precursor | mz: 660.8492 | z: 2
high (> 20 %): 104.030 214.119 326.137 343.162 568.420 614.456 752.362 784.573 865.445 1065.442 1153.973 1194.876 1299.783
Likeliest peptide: VNELIATGQYGR (90%)
Precursor mass error: +0.4 ppm; Share of listed intensity explained: 46%; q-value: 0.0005; Source protein: Large ribosomal subunit protein bL21m (Mrpl21, Q9D1N9); Protein's organism: Mus musculus; Precursor neutral mass: 1319.684 Da; Residues the ladder does not order: V1-N2, A6-R12
Peaks accounted for: 214.119 is b2, 326.137 is b3-NH3, 343.162 is b3, 752.362 is y7, 865.445 is y8

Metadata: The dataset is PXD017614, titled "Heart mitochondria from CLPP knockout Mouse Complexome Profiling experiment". The sample derives from Mus musculus. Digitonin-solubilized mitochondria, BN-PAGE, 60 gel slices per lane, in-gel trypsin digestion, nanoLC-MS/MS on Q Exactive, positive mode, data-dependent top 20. Protease: trypsin. The instrument used was Q Exactive. The software merged each recognised isotope cluster into one peak at charge 1.